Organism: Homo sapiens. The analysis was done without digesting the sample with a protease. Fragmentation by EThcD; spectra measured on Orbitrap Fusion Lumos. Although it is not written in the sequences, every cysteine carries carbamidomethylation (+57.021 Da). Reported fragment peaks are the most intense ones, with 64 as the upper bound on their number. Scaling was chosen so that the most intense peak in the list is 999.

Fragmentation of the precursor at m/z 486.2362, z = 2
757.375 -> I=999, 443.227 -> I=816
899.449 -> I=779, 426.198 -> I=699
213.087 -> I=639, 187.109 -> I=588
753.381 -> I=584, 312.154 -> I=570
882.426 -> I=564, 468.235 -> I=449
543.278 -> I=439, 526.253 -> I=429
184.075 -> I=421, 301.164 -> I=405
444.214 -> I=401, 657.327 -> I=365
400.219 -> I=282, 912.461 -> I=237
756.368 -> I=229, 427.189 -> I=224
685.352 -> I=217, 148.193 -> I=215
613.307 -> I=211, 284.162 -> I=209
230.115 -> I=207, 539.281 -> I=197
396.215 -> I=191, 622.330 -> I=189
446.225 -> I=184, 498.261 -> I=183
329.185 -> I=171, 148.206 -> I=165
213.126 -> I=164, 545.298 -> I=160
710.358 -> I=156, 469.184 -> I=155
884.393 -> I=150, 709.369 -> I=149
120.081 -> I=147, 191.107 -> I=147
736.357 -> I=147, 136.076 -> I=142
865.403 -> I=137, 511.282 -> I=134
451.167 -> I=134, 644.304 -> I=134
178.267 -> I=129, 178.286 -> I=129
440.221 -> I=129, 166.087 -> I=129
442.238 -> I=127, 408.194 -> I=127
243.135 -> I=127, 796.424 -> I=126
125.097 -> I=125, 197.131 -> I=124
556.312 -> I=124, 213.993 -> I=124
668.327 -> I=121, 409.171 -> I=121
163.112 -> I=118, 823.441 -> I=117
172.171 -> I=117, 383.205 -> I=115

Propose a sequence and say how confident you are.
{"DVPDVNLEA": "99%"}

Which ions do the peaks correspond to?
a2+: 187.109
int(VP): 197.131
int(PD): 213.087
int(LE): 243.135
a3+: 284.162
b3+: 312.154
c3+: 329.185
b4-H2O+: 409.171
int(PDVN): 426.198
b4+: 427.189
c4+: 444.214
y4+: 446.225
a5+: 498.261
b5+: 526.253
int(PDVNL): 539.281
c5+: 543.278
y5+: 545.298
z6+: 644.304
c6+: 657.327
int(PDVNLE): 668.327
b7-NH3+: 736.357
b7+: 753.381
y7+: 757.375
b8-NH3+: 865.403
b8+: 882.426
c8+: 899.449

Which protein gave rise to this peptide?
Neuroblast differentiation-associated protein AHNAK (AHNAK, Q09666), residues 1549 to 1557.

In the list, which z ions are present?
z6.

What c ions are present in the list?
c3, c4, c5, c6 and c8.

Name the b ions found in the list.
b3, b4, b5, b7 and b8.